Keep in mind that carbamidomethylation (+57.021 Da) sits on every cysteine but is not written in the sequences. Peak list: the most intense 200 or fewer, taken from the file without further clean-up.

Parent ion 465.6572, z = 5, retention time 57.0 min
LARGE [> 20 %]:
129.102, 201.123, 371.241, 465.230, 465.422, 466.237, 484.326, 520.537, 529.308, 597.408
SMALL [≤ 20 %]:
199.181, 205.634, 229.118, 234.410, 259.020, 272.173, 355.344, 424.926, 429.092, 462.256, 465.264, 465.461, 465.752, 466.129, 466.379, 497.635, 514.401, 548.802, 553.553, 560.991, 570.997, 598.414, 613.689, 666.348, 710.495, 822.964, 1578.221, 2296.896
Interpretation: DIQEASSSKAHSSASKLLIVPR - 90%
Modifications: none
Formula: C99H170N30O34
Calculated monoisotopic mass: 2323.2496 Da
Error: +0.0 ppm
Intensity explained: 39%
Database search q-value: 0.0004
Protein: E3 ubiquitin-protein ligase (LOC113507692, A0A7E5WZW1)
Precursor neutral mass: 2323.250 Da
Ion assignments:
201.123	a2
229.118	b2
272.173	y2
371.241	y3
462.256	precursor-NH3(5+)
484.326	y4
560.991	y16(3+)
597.408	y5
598.414	y5 M+1
613.689	y18(3+)
710.495	y6

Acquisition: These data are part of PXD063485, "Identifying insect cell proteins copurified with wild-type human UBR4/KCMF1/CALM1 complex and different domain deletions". The sample originates from Trichoplusia ni. Sample details: strain: High Five cells; material: purified recombinant human UBR4/KCMF1/CALM1 complex with copurified insect proteins; extract: HisTrap affinity and size-exclusion purification. Cleavage enzyme: Asp-N. Measured on Orbitrap Exploris 480 (HCD).